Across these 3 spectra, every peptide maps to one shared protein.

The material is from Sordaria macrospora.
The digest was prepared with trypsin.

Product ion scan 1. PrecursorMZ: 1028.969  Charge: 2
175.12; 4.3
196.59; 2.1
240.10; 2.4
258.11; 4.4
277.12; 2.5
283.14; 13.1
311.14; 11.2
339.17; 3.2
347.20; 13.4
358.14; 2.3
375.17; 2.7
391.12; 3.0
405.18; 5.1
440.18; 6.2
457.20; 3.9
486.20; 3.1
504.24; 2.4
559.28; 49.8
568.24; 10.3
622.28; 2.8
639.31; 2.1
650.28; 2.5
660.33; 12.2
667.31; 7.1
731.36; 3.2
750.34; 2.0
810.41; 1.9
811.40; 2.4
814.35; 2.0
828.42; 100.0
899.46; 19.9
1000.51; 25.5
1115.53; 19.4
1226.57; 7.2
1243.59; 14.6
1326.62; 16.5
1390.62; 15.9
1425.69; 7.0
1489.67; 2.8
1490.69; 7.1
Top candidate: YFEQVM[+15.9949]QDTAPATPDTAR
Estimated probability: 99%
Could also be: none
Matched peaks: y1 at 175.12 | int EQ-H2O at 240.10 | int EQ at 258.11 | int FE at 277.12 | a2 at 283.14 | b2 at 311.14 | y3 at 347.20 | int QVM[+15.9949] at 375.17 | int M[+15.9949]QD at 391.12 | int FEQ at 405.18 | b3 at 440.18 | y5 at 559.28 | b4 at 568.24 | b5-NH3 at 650.28 | y6 at 660.33 | b5 at 667.31 | y7 at 731.36 | y8-H2O at 810.41 | y8-NH3 at 811.40 | b6 at 814.35 | y8 at 828.42 | y9 at 899.46 | y10 at 1000.51 | y11 at 1115.53 | y12-NH3 at 1226.57 | y12 at 1243.59 | y13-CH4SO at 1326.62 | y13 at 1390.62 | y14-CH4SO at 1425.69 | y14 at 1489.67

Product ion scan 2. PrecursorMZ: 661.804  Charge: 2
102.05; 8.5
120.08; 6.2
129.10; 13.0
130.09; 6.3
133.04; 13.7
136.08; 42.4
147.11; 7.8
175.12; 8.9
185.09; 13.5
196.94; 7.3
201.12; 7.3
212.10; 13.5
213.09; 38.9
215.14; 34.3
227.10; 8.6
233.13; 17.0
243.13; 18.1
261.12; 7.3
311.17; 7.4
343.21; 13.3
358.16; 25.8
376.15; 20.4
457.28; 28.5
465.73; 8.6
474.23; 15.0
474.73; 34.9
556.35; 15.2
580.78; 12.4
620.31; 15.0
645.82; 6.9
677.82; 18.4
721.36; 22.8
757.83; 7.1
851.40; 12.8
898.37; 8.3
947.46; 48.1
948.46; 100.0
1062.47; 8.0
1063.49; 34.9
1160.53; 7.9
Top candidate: YPDPETYNPAR
Estimated probability: 99%
Could also be: none
Matched peaks: immonium E at 102.05 | immonium Y at 136.08 | y1 at 175.12 | a2 at 233.13 | b2 at 261.12 | y3 at 343.21 | b3 at 376.15 | y8++ at 474.23 | y5 at 620.31 | y6 at 721.36 | y8 at 947.46 | y9 at 1062.47

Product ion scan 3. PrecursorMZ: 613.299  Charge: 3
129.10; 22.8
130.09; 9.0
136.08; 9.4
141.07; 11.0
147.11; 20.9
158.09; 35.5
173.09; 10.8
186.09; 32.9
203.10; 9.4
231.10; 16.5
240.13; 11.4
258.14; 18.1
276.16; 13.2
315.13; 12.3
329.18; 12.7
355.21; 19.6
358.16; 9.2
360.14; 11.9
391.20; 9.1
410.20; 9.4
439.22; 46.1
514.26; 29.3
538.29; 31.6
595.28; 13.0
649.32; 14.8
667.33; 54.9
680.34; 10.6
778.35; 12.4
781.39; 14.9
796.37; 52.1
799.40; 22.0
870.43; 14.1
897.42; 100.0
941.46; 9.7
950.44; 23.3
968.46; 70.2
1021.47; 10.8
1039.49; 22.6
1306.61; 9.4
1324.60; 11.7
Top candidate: NAEKAPSTAATEEVYEK
Estimated probability: 99%
Could also be: none
Matched peaks: y1-H2O at 129.10 | y1-NH3 at 130.09 | immonium Y at 136.08 | y1 at 147.11 | a2 at 158.09 | int TA at 173.09 | b2 at 186.09 | int TE-CO at 203.10 | int TE at 231.10 | y2-H2O at 258.14 | y2 at 276.16 | b3 at 315.13 | int AEK at 329.18 | int TEE at 360.14 | b8-H2O++ at 391.20 | y3 at 439.22 | b5 at 514.26 | y4 at 538.29 | y5-H2O at 649.32 | y5 at 667.33 | b7-H2O at 680.34 | y6-H2O at 778.35 | b8-H2O at 781.39 | y6 at 796.37 | b8 at 799.40 | b9 at 870.43 | y7 at 897.42 | b10 at 941.46 | y8-H2O at 950.44 | y8 at 968.46 | y9 at 1039.49 | y12-H2O at 1306.61

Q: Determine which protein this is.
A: Cytochrome P450 (SMACR_07502, A0A8S8ZDS4).

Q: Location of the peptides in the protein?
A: YFEQVMQDTAPATPDTAR (280-297), NAEKAPSTAATEEVYEK (305-321), YPDPETYNPAR (448-458).

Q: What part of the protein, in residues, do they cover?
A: Coverage: 46 of 571 residues, 8%.